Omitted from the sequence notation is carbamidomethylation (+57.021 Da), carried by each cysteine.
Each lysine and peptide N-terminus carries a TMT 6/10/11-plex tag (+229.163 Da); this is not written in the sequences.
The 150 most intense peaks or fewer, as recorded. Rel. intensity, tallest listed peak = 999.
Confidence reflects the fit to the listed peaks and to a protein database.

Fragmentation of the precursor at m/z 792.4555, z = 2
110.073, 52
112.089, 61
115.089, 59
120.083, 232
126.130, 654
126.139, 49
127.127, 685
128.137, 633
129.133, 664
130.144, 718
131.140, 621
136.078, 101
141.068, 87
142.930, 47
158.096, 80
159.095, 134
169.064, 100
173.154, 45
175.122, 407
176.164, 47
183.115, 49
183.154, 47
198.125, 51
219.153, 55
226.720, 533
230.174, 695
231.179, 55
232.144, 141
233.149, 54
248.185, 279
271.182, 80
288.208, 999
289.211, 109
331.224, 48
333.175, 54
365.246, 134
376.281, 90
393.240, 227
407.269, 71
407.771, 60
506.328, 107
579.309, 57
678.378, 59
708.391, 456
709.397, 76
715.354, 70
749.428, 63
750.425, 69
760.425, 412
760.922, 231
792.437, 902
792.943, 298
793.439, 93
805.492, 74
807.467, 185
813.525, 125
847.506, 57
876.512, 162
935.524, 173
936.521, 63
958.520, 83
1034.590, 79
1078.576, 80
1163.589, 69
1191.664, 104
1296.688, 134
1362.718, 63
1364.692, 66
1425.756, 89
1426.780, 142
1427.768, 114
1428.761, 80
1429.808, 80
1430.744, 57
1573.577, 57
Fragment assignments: 175.122 = y1+, 288.208 = y2+, 876.512 = y7+, 1078.576 = y9+, 1191.664 = y10+, 393.240 = b1+, 506.328 = b2+, 708.391 = b4+, 807.467 = b5+, 935.524 = b6+, 1034.590 = b7+, 1296.688 = b9+, 158.096 = y1-NH3+, 271.182 = y2-NH3+, 760.425 = y6-NH3+, 365.246 = a1+, 112.089 = imm. R-NH3, 120.083 = imm. F, 136.078 = imm. Y, 230.174 = cleaved tag, 126.130 = reporter, 127.127 = reporter, 128.137 = reporter, 129.133 = reporter, 130.144 = reporter, 131.140 = reporter, 231.179 = cleaved tag isotope, 289.211 = y2+ isotope, 709.397 = b4+ isotope, 936.521 = b6+ isotope
Best candidate: YLSDVQVFDLR
Est. probability: 99%
Other possibilities: -
Molecular formula: C70[13C]4H115N16[15N]O21; Share of listed intensity explained: 64%; Bonds covered: 8 of 10; Stretches of unproven order: S3-D4, F8-D9

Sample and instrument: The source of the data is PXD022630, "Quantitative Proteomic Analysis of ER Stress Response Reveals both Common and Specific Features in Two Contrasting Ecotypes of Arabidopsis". Sample origin: Arabidopsis thaliana. Cleavage enzyme: trypsin. Tandem mass spectra were obtained on Q Exactive by means of HCD fragmentation.